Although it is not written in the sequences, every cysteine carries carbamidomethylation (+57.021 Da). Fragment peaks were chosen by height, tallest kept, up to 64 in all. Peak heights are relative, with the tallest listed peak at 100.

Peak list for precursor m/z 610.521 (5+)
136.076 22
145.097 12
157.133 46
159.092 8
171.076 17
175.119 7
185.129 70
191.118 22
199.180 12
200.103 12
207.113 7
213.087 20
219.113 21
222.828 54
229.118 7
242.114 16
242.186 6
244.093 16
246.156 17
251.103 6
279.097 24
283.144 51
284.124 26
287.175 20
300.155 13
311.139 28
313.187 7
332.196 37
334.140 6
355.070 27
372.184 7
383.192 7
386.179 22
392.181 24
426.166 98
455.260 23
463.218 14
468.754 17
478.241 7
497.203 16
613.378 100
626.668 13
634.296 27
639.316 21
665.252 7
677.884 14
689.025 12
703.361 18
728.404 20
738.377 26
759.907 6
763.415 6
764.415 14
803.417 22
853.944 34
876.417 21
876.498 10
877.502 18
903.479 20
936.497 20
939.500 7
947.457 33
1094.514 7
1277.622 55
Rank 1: ALQAAPDAVFSTAVTSLKPEDAHDPNRVK - confident
Modifications: none | Formula: C133H214N38O44 | Matched intensity: 40% | Backbone bonds with an ion: 14 of 28 | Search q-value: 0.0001 | Protein: 3-deoxy-manno-octulosonate cytidylyltransferase (KK1_029443, A0A151S253) | Taxon: Cajanus cajan | Measured neutral mass: 3047.569 Da | Order not shown by the fragments: A1-L2, P6-A8, V9-F10, S11-A13, P19-D21, A22-H23, P25-K29
Interpreted peaks: a2 at 157.133 | b2 at 185.129 | APD internal at 284.124 | b3 at 313.187 | PDAV internal at 383.192 | b5 at 455.260 | y8 2+ at 468.754 | y5 at 613.378 | y11 2+ at 639.316 | PEDAHD internal at 665.252 | y19 3+ at 689.025 | y12 2+ at 703.361 | y6 at 728.404 | b8 at 738.377 | y13 2+ at 759.907 | y14 2+ at 803.417 | y15 2+ at 853.944 | y16 2+ at 903.479 | y8 at 936.497 | y11 at 1277.622

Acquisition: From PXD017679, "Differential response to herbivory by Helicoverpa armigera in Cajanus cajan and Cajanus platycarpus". The sample was prepared from Cajanus cajan. Conditions of this sample: material: leaf. The sample was digested using trypsin. Measured on Q Exactive HF.